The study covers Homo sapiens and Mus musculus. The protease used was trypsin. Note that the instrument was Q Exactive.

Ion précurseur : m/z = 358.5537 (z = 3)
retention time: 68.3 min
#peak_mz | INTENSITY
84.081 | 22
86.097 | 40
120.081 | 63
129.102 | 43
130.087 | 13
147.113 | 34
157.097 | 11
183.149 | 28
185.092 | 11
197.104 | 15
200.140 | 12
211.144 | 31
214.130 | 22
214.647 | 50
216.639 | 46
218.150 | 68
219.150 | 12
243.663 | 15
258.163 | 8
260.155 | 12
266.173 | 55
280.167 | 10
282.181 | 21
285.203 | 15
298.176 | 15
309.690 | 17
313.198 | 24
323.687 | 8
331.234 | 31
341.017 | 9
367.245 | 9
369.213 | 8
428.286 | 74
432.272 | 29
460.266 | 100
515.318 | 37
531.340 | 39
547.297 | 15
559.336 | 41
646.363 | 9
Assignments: 460.266 b_4 | 428.286 y_4 | 218.150 y_2 | 120.081 imm F | 214.647 y_4^2+ | 129.102 y_1-H2O | 559.336 b_5 | 86.097 imm L/I | 531.340 a_5 | 515.318 y_5 | 147.113 y_1 | 331.234 y_3 | 211.144 internal PL | 432.272 a_4 | 183.149 internal PL-CO | 313.198 b_3 | 84.081 imm K-NH3 | 214.130 b_2 | 282.181 internal PLA | 285.203 a_3 | 298.176 internal SPL | 197.104 b_2-NH3 | 130.087 y_1-NH3 | 200.140 y_2-H2O | 157.097 internal SP-CO | 185.092 internal SP | 280.167 internal SPL-H2O | 646.363 b_6 | 258.163 y_5^2+ | 369.213 internal SPLA | 323.687 b_6^2+
Peptide: GRVFVSPLAK
Estimated probability: 0.99
Mods: none; Chemical formula: C50H84N14O12; Calculated monoisotopic mass: 1072.6393 Da; Mass error: -0.0 ppm; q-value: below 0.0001